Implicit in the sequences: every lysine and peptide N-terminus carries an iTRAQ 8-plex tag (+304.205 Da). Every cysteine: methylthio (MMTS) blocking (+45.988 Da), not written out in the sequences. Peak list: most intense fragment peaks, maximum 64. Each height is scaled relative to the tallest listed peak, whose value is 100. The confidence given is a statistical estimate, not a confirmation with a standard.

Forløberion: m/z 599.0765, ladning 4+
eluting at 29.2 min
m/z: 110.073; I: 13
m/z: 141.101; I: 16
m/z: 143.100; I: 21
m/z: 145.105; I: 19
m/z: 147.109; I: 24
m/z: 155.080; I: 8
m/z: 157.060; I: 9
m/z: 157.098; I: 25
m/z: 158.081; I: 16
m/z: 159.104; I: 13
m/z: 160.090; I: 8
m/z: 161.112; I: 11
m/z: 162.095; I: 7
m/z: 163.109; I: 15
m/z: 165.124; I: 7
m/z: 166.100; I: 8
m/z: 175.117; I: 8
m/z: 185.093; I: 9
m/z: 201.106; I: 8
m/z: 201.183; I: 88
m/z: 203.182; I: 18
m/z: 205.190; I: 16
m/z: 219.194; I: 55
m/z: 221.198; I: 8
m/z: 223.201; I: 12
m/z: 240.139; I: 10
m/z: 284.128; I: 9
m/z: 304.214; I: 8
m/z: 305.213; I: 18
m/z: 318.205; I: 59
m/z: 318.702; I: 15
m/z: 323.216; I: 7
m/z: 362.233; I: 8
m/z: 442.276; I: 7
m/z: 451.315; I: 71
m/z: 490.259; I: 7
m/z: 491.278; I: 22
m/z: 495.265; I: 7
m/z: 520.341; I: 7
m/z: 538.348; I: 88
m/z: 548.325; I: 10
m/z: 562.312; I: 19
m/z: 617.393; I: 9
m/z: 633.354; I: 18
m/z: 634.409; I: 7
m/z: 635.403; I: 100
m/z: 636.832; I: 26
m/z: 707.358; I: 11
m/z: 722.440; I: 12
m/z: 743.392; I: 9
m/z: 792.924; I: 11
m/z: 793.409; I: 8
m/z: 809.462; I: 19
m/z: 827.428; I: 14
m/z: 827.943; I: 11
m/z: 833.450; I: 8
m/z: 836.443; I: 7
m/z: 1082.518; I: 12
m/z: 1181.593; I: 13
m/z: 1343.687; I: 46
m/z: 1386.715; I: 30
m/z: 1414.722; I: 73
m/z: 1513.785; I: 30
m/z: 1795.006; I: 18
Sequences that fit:
- GEAAAERPGEAAVASSPSK 0.99
Formula: C87[13C]14H169N29[15N]2O35
Theoretical neutral mass: 2392.2808 Da
Precursor error: -1.6 ppm
Intensity explained: 54%
Cleavages seen: 14 of 18
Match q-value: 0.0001
Species: Homo sapiens
Stretches of unproven order: A5-R7, P8-E10
Ions assigned: 155.080 internal-PG, 157.098 internal-SP-CO, 185.093 internal-SP, 305.213 whole tag, 318.205 y3(2+), 362.233 b1, 451.315 y1, 491.278 b2, 495.265 b7(2+), 520.341 y2-H2O, 538.348 y2, 562.312 b3, 617.393 y3-H2O, 633.354 b4, 635.403 y3, 636.832 b10(2+), 722.440 y4, 792.924 b14(2+), 809.462 y5, 827.428 b15-H2O(2+), 836.443 b15(2+), 1343.687 b11, 1414.722 b12, 1513.785 b13

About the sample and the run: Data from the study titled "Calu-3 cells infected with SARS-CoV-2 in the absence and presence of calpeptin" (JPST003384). Sampled organism(s): Homo sapiens. Sample conditions: strain: Calu-3; material: cells. The sample was digested using trypsin. The data come from TripleTOF 5600.